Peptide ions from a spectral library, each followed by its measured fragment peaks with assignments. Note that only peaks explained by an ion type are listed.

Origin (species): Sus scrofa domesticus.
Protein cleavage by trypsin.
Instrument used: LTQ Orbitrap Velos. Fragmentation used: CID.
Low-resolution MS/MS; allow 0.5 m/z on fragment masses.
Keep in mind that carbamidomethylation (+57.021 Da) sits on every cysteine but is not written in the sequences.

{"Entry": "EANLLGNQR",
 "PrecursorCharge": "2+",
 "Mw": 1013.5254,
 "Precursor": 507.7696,
 "ms2": [[175.20,35,"y1"],[183.18,31,"b2-H2O"],[201.09,65,"b2"],[297.26,243,"b3-H2O"],[303.35,74,"y2"],[315.27,81,"b3"],[410.32,436,"b4-H2O"],[411.24,81,"b4-H2O isotope"],[417.36,84,"y3"],[428.34,79,"b4"],[457.31,57,"y4-NH3"],[474.32,999,"y4"],[475.34,311,"y4 isotope"],[541.33,172,"b5"],[542.41,34,"b5 isotope"],[587.45,499,"y5"],[588.41,178,"y5 isotope"],[700.52,79,"y6"],[701.50,44,"y6 isotope"],[814.55,46,"y7"]]}
Confidence: 99%

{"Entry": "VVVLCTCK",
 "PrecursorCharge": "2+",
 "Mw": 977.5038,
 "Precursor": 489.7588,
 "ms2": [[171.11,376,"a2"],[199.09,396,"b2"],[298.27,128,"b3"],[383.41,37,"a4"],[390.87,214,"y6 2+"],[408.31,66,"y3"],[411.40,79,"b4"],[550.25,27,"y4-H2O"],[551.27,36,"y4-NH3"],[568.22,328,"y4"],[569.30,64,"y4 isotope"],[571.46,36,"b5"],[681.48,327,"y5"],[682.49,128,"y5 isotope"],[780.49,999,"y6"],[781.54,259,"y6 isotope"]]}
Confidence: 99%